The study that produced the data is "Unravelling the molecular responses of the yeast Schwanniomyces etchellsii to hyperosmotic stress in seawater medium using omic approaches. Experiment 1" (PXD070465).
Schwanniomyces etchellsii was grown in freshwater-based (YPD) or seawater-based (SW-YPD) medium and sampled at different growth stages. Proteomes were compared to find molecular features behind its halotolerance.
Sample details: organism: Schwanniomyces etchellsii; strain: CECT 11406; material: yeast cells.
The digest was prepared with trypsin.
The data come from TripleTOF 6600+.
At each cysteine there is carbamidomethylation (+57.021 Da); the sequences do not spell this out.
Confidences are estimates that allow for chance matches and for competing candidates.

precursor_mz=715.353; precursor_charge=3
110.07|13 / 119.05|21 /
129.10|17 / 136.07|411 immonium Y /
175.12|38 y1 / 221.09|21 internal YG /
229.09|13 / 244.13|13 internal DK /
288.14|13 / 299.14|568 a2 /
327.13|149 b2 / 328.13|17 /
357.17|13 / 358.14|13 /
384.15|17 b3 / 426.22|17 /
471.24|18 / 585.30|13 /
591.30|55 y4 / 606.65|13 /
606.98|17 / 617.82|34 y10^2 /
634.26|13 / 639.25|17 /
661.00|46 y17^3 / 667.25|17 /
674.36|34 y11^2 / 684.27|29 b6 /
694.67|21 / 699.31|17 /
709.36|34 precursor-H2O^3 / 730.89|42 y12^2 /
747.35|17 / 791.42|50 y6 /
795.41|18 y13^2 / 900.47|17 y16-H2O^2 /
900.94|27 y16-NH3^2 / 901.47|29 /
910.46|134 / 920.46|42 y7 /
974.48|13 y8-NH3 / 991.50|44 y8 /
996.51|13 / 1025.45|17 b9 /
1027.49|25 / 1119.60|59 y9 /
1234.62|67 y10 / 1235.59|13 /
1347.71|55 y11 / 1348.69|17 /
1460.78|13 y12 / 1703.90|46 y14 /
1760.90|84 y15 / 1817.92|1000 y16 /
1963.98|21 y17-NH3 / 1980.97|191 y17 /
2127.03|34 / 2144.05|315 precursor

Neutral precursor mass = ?
The calculation (m/z − 1.00728) × 3 returns 2143.037 Da.

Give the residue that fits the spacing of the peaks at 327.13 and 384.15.
Observed 57.02, residue mass 57.02, matched to glycine (G).

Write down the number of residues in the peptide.
A total of 18 residues.

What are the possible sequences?
* YYGGNEIIDKAESLCQKR (confidence 0.99)